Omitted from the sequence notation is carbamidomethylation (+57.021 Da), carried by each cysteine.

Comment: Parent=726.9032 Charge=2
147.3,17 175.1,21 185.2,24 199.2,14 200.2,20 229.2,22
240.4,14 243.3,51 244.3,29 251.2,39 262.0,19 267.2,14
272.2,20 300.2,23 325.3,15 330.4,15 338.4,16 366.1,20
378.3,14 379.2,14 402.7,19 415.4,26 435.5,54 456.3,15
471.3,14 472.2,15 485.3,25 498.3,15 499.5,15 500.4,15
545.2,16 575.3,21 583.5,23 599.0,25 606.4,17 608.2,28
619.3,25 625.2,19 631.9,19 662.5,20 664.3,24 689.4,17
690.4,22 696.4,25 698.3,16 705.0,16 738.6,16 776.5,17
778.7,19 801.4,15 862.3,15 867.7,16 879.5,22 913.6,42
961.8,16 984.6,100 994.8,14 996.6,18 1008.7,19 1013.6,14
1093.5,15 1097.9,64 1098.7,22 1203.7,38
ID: ELIIAGGHNIYPR
Est. probability: 0.98
Error: +2.3 ppm | Intensity explained: 28% | Bonds covered: 8 of 12 | Observed mass: 1451.792 Da | Order not shown by the fragments: E1-L2, G6-H8, N9-I10
Annotated peaks: 175.1: y1, 243.3: b2, 272.2: y2, 338.4: b3-H2O, 435.5: y3, 662.5: y5, 913.6: y8, 984.6: y9, 1097.9: y10, 1098.7: y10 M+1

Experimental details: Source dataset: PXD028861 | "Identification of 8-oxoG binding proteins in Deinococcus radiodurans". Material from Deinococcus radiodurans R1 = ATCC 13939 = DSM 20539 was analysed. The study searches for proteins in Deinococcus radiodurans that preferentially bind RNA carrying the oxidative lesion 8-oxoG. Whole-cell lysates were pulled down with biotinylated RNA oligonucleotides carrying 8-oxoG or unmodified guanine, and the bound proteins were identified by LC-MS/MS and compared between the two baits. Recorded for this sample: strain: R1 (ATCC 13939); material: whole-cell lysate; genotype: wild type; treatment: 8-oxoG-modified RNA bait; medium: TGY; time: harvested at OD600 0.8; extract: RNA affinity pull-down eluate. Digested with trypsin. Peptide fragmentation: HCD. The fragment scans are low resolution (about ±0.5 m/z).